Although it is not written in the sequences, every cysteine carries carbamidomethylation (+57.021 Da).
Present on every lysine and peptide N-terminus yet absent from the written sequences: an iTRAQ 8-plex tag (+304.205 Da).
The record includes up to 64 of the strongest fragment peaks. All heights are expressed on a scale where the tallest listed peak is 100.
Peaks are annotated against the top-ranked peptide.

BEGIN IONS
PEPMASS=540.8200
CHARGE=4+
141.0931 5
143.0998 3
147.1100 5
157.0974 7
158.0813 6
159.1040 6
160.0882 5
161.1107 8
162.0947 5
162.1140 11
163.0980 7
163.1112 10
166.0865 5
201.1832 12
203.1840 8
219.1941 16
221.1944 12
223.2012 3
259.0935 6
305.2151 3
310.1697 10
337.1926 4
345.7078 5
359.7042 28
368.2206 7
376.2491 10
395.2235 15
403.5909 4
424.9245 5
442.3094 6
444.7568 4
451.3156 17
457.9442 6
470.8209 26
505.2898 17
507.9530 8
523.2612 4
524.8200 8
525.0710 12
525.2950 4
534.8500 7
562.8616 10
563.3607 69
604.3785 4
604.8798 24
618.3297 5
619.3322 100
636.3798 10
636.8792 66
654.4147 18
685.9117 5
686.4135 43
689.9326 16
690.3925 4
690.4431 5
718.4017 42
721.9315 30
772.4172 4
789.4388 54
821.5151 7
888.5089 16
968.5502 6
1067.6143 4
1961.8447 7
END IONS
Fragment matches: 451.3156 [y1+ +K], 442.3094 [y2++ +K], 470.8209 [y3++ +G], 534.8500 [y4++ +Q], 563.3607 [y5++ +G], 636.8792 [y6++ +M[+15.9949]], 424.9245 [y6+++], 686.4135 [y7++ +V], 457.9442 [y7+++], 721.9315 [y8++ +A], 376.2491 [b1+ +A], 505.2898 [b2+ +E], 619.3322 [b3+ +N], 718.4017 [b4+ +V], 789.4388 [b5+ +A], 888.5089 [b6+ +V], 604.8798 [y6-CH4SO++], 654.4147 [y7-CH4SO++], 689.9326 [y8-CH4SO++], 772.4172 [b5-NH3+], 524.8200 [parent-CH4SO++++], 305.2151 [tag ion], 525.0710 [parent-CH4SO++++ M+1], 690.4431 [y8-CH4SO++ M+1]
Potential peptides:
1) AENVAVM[+15.9949]GQGKK, probability 99%
PTMs: oxidation on M7
Chemical formula: C72[13C]21H162N25[15N]3O27S
Precursor error: +0.4 ppm
Intensity explained: 67%
Cleavages seen: 11 of 11
Observed mass: 2159.251 Da

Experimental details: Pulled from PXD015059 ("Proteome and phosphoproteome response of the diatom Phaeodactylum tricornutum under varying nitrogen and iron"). The sample analysed here came from Phaeodactylum tricornutum. Sample conditions: material: cells; fraction: fraction 1. Measurements were performed with LTQ Orbitrap Velos as the instrument.